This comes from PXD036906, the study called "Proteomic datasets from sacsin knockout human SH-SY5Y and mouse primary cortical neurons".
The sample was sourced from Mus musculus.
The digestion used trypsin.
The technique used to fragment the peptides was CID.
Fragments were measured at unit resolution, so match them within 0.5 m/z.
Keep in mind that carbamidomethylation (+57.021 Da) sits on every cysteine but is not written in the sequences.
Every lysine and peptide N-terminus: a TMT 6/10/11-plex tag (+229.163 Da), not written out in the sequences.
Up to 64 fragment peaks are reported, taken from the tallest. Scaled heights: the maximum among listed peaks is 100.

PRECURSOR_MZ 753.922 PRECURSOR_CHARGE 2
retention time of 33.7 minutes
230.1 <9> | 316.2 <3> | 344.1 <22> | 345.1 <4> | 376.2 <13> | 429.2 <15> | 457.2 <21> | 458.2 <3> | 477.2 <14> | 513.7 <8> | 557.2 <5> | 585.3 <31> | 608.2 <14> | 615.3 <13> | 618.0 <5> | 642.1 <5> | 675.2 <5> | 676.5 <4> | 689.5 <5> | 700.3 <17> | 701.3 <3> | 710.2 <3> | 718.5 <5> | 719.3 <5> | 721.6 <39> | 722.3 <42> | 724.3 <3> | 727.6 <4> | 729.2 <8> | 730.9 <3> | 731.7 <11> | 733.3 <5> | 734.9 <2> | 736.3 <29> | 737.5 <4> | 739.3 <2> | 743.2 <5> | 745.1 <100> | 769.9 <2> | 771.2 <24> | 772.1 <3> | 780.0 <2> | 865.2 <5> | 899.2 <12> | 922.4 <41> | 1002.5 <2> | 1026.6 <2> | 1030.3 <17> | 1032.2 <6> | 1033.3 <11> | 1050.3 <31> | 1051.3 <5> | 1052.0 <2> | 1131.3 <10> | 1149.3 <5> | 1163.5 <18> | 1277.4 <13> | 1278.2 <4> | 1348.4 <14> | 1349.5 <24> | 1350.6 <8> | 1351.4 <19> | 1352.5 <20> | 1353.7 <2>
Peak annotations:
mz,ion
376.2,y1+
477.2,y2+
608.2,y3+
736.3,y4+
865.2,y5+
922.4,y6+
1050.3,y7+
1163.5,y8+
344.1,b1+
457.2,b2+
585.3,b3+
642.1,b4+
899.2,b6+
1030.3,b7+
719.3,y4-NH3+
316.2,a1+
429.2,a2+
557.2,a3+
1002.5,a7+
745.1,parent-H2O++
458.2,b2+ isotope
1051.3,y7+ isotope
Top candidate: NIQGEQMTK
Confidence in the match: 99%
Elemental formula: C58[13C]8H113N15[15N]2O20S; Monoisotopic mass: 1505.8278 Da; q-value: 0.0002; Protein match: F-BAR and double SH3 domains protein 2 (Fchsd2, Q3USJ8); Species: Mus musculus; Measured neutral mass: 1505.829 Da; Order taken from the database: none